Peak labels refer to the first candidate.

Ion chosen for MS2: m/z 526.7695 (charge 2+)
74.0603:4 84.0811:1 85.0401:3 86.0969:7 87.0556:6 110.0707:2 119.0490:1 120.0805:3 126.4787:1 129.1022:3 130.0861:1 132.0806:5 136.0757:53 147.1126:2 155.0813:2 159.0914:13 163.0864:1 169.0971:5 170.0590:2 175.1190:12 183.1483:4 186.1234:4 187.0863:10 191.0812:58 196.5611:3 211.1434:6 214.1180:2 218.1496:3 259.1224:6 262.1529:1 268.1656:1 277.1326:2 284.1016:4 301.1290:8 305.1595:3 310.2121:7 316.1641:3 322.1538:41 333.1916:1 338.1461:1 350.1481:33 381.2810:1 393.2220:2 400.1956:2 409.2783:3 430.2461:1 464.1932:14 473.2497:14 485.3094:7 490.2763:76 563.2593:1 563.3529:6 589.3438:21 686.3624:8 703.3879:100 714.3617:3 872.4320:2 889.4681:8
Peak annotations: 175.1190 [y1 +R]; 393.2220 [y3 +AF]; 490.2763 [y4 +P]; 589.3438 [y5 +V]; 703.3879 [y6 +N]; 889.4681 [y7 +W]; 350.1481 [b2 +YW]; 464.1932 [b3 +N]; 563.2593 [b4 +V]; 305.1595 [y2-NH3]; 473.2497 [y4-NH3]; 686.3624 [y6-NH3]; 872.4320 [y7-NH3]; 322.1538 [a2]; 169.0971 [int. PA]; 186.1234 [int. NV-CO]; 214.1180 [int. NV]; 268.1656 [int. VPA]; 301.1290 [int. WN]; 316.1641 [int. PAF]; 400.1956 [int. WNV]; 87.0556 [Imm-N]; 120.0805 [Imm-F]; 136.0757 [Imm-Y]; 159.0914 [Imm-W]
Interpretation: YWNVPAFR (99%)
Mods: none; Chemical formula: C52H69N13O11; Monoisotopic mass: 1051.5240 Da; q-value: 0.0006; Protein match: Glutathione S-transferase omega-like 2 (SMACR_01776, A0A8S9A670); Observed mass: 1051.524 Da; Termini: one end was not made by the enzyme

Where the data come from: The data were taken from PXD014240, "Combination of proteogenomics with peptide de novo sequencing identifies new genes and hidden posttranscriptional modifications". Organism: Sordaria macrospora. Recorded for this sample: strain: R19027 (wild type); genotype: wild type; genome: PRJNA391581; material: mycelium; time: 7 days; medium: BMM liquid medium; method: trypsin digestion, pH 8. Proteins were proteolysed with trypsin.